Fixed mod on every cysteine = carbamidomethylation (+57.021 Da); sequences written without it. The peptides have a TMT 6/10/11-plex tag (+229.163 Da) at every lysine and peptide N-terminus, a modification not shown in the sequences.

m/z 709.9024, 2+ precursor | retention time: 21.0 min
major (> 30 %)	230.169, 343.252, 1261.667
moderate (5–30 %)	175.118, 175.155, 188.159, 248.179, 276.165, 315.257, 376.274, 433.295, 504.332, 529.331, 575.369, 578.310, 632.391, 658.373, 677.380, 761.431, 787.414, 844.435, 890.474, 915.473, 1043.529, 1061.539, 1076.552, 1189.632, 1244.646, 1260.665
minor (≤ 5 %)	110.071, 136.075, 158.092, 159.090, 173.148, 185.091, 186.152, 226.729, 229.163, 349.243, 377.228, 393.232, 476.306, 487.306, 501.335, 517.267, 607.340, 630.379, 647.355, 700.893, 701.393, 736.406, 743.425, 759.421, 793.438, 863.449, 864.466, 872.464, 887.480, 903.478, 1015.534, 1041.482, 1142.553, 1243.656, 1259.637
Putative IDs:
* LWEEGAQK (prob. 99%)
Modifications: only the fixed ones
Elemental formula: C59[13C]8H105N13[15N]2O18
Calculated mass: 1417.7971 Da
Intensity explained: 65%
Backbone bonds with an ion: 7 of 7
Source protein: Glutamyl-tRNA(Gln) amidotransferase subunit B, chloroplastic/mitochondrial (GATB, Q9FV81)
Residues: 322-329
Taxon: Arabidopsis thaliana
Measured neutral mass: 1417.790 Da
Labelled peaks: 159.090 (imm W) | 230.169 (whole tag) | 315.257 (a1) | 343.252 (b1) | 376.274 (y1) | 487.306 (y2-NH3) | 501.335 (a2) | 504.332 (y2) | 529.331 (b2) | 575.369 (y3) | 630.379 (a3) | 632.391 (y4) | 658.373 (b3) | 700.893 (p-H2O 2+) | 701.393 (p-NH3 2+) | 743.425 (y5-H2O) | 759.421 (a4) | 761.431 (y5) | 787.414 (b4) | 844.435 (b5) | 872.464 (y6-H2O) | 887.480 (a6) | 890.474 (y6) | 915.473 (b6) | 1015.534 (a7) | 1043.529 (b7) | 1076.552 (y7)

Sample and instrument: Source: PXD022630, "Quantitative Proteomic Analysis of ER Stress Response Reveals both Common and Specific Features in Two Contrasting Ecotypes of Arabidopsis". Taxon: Arabidopsis thaliana. The sample: material: whole seedlings. Digest: trypsin. Spectra from Q Exactive, fragmentation method HCD.